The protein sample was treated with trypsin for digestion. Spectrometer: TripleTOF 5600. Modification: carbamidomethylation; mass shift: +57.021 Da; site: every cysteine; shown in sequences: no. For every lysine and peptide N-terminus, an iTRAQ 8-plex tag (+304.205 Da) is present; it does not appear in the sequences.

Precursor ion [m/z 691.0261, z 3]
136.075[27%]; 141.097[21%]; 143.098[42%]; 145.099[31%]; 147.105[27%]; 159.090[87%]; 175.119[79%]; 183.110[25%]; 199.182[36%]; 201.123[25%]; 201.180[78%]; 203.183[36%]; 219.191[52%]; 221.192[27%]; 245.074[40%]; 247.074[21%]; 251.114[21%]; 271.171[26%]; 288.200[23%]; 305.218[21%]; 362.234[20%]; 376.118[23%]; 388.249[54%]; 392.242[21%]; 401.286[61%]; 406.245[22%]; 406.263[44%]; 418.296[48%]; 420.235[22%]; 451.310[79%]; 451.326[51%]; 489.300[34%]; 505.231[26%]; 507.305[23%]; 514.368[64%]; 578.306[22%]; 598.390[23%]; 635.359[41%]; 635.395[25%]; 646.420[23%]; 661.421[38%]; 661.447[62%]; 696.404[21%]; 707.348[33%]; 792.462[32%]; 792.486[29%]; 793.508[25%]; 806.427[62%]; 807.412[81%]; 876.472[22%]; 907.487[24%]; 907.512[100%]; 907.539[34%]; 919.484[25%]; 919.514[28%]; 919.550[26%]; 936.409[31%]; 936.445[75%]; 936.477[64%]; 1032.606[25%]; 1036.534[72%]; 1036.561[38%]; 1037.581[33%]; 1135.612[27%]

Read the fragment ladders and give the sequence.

Precursor m/z 691.0261 at 3+ works out to 2070.056 Da neutral mass.

y series, read from the C-terminus, beginning at water plus a proton (19.018):
y1 175.119: +156.101 = R
y2 288.200: +113.081 = L/I
y3 401.286: +113.086 = L/I
y4 514.368: +113.082 = L/I
y5 661.447: +147.079 = F
y6 792.486: +131.039 = M
y7 907.512: +115.026 = D
y8 1036.561: +129.049 = E
y9 1135.612: +99.051 = V
Last y ion to whole peptide (MH+): 935.45 = a stretch of undetermined residues

We read the b series from the N-terminus, starting from a proton (1.007):
b1 406.263: +405.256 = T with the terminal +304.21
b2 507.305: +101.042 = T
b3 635.359: +128.054 = Q
b5 807.412: +172.053 = a gap (could be D + G, in either order)
b6 936.445: +129.033 = E

These steps get as far as TTQ[172.053 Da]EVEDMFLLLR, leaving the gaps open. I and L are not distinguished.

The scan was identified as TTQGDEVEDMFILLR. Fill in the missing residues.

GD accounts for the 172.053 gap (calc. 172.048).
Its calculated mass is 2070.061 Da, and the precursor gives 2070.056.

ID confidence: near certain
Peak identities: 175.119 [y1], 288.200 [y2], 401.286 [y3], 514.368 [y4], 661.447 [y5], 792.486 [y6], 907.512 [y7], 1036.561 [y8], 1135.612 [y9], 406.263 [b1], 507.305 [b2], 635.359 [b3], 807.412 [b5], 936.445 [b6], 489.300 [b2-H2O], 376.118 [EDM internal]